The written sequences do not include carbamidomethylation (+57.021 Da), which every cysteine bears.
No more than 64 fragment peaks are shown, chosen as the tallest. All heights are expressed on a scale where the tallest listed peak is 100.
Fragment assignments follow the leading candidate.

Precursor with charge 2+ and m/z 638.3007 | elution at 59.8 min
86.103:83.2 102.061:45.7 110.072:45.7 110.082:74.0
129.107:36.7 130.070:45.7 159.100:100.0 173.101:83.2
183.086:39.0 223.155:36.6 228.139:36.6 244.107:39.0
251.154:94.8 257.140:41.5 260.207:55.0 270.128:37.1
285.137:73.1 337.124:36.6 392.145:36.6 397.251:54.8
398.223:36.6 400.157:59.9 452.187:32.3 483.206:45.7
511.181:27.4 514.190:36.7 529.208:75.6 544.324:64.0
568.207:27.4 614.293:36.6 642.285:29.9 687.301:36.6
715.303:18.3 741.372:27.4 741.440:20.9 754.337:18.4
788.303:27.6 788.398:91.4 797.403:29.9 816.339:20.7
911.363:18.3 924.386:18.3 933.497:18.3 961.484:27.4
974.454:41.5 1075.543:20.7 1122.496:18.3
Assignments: y2 +IK (260.21) | y3 +H (397.25) | y4 +F (544.32) | y6 +ED (788.40) | y7 +W (974.45) | y8 +T (1075.54) | Imm-H (110.07)
Proposed peptide: EATWEDFHIK (99%)
PTMs: none; Formula: C59H82N14O18; Calculated mass: 1274.5932 Da; Share of listed intensity explained: 18%; Cleavages seen: 6 of 9; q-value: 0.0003; Residues the ladder does not order: E1-A2, E5-D6, I9-K10

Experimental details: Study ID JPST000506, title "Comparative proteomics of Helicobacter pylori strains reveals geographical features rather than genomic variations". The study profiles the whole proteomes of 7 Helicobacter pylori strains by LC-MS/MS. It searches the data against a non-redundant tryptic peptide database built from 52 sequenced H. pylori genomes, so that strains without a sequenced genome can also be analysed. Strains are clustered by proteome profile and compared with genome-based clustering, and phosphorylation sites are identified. Sample details: organism: Helicobacter pylori. The digestion used trypsin.